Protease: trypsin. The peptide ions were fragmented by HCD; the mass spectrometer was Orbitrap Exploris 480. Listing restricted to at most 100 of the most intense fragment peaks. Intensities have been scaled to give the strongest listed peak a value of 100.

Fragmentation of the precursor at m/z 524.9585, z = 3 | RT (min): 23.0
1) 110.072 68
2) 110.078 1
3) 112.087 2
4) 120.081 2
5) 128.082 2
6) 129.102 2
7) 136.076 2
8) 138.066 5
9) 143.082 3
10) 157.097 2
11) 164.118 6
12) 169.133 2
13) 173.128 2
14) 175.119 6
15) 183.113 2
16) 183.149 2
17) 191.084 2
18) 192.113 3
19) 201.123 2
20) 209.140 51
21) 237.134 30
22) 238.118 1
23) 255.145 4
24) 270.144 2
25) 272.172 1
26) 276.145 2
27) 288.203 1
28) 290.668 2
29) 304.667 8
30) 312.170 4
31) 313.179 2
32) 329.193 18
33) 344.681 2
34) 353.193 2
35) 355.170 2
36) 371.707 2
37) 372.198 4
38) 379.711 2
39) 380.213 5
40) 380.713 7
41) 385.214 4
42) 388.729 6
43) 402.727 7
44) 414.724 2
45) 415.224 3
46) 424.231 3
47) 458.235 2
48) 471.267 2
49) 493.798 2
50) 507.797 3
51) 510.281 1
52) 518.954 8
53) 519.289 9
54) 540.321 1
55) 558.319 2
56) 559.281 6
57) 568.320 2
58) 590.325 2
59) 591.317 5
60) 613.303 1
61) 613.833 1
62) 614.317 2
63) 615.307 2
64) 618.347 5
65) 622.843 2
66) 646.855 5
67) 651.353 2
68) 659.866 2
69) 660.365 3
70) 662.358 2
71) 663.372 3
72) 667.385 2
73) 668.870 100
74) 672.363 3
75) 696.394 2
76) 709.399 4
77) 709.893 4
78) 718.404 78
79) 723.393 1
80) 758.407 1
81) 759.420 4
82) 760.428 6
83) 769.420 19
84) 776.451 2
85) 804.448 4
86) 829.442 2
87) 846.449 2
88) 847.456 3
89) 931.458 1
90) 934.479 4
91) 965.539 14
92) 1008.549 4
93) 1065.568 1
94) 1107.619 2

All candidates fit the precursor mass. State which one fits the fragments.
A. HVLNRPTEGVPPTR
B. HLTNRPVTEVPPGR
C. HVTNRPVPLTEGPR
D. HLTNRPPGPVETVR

C, i.e. HVTNRPVPLTEGPR.

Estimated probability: 99%
Fragment matches:
- 175.119: y1 +R
- 272.172: y2 +P
- 329.193: y3 +G
- 458.235: y4 +E
- 559.281: y5 +T
- 672.363: y6 +L
- 769.420: y7 +P
- 385.214: y7^2+
- 965.539: y9 +PV
- 618.347: y11^2+ +NR
- 668.870: y12^2+ +T
- 718.404: y13^2+ +V
- 237.134: b2 +HV
- 304.667: b5^2+ +TNR
- 353.193: b6^2+ +P
- 804.448: b7 +V
- 402.727: b7^2+
- 507.797: b9^2+ +PL
- 558.319: b10^2+ +T
- 622.843: b11^2+ +E
- 651.353: b12^2+ +G
- 255.145: y2-17
- 312.170: y3-17
- 659.866: y12-18^2+
- 709.399: y13-18^2+
- 709.893: y13-17^2+
- 344.681: b6-17^2+
- 613.833: b11-18^2+
- 209.140: a2
- 776.451: a7
- 518.954: precursor-18^3+
- 173.128: int(VT-28)
- 183.113: int(VT-18)
- 201.123: int(VT)
- 372.198: int(TNR)
- 471.267: int(VTNR)
- 110.072: Imm-H
- 112.087: Imm-R-17
- 519.289: precursor-18^3+ M+1
- 660.365: y12-18^2+ M+1